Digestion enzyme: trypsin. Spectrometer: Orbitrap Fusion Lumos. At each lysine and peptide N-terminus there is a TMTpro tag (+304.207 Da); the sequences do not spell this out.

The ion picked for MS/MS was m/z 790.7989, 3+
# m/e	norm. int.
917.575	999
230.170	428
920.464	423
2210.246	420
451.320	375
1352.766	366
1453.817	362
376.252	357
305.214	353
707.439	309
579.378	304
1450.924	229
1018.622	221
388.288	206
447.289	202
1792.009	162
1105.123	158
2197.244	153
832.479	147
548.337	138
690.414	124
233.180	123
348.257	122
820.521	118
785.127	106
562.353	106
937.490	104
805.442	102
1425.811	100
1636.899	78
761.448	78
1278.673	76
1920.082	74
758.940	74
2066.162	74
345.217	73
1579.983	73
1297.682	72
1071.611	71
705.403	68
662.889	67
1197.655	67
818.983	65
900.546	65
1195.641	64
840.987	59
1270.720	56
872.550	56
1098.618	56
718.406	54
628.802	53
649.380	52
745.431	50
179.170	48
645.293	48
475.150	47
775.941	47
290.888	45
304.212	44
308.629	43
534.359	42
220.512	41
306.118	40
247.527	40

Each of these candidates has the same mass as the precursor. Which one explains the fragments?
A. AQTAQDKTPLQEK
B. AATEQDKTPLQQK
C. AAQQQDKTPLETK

Best fit: B
Per candidate, the matched b and y ions number 3 for A, 18 for B and 4 for C.

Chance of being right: 0.99
Peak identities:
305.214 intact tag
348.257 a(1)
376.252 b(1)
447.289 b(2)
451.320 y(1)
534.359 int(KT)
548.337 b(3)
562.353 y(2)-17
579.378 y(2)
649.380 int(DKT)
690.414 y(3)-17
707.439 y(3)
718.406 b(8)-18^2+
775.941 b(9)^2+
785.127 precursor-17^3+
805.442 b(5)
820.521 y(4)
832.479 b(10)^2+
900.546 y(5)-17
917.575 y(5)
920.464 b(6)
1018.622 y(6)
1352.766 b(7)
1425.811 a(8)
1450.924 y(7)
1453.817 b(8)
1792.009 b(11)
1920.082 b(12)